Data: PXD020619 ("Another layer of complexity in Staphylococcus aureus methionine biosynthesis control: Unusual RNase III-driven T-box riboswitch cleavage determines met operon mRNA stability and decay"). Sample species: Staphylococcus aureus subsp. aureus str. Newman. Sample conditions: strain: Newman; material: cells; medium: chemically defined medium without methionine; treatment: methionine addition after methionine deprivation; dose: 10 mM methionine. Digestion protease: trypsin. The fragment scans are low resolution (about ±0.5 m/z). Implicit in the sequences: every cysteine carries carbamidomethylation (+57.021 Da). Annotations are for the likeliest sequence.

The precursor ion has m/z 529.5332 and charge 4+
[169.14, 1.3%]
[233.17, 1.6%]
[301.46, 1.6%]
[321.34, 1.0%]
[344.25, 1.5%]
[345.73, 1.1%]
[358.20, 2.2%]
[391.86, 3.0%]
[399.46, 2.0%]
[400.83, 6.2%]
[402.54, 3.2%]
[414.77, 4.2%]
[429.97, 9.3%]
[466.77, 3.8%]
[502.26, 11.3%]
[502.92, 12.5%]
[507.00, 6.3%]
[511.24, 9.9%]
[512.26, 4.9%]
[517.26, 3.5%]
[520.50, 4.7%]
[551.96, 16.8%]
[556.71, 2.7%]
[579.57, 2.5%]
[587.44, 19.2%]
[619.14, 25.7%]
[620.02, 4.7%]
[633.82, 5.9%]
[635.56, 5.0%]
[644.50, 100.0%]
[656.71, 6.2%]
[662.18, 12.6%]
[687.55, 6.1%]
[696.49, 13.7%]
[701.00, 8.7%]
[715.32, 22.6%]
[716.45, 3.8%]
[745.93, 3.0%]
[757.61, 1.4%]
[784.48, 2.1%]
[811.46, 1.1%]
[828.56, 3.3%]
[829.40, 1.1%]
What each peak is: 358.20 [y3-H2O], 414.77 [b7(2+)], 429.97 [y12(3+)], 466.77 [y8(2+)], 502.26 [y9(2+)], 551.96 [y10(2+)], 556.71 [b10(2+)], 587.44 [y11(2+) or y5-NH3], 644.50 [y12(2+)], 828.56 [b7], 829.40 [b7+i]
Best hit: [Delta:H(2)C(2)]-MNKTDLVNAVAEQADLTKK 35%
Neutral mass: 2114.104 Da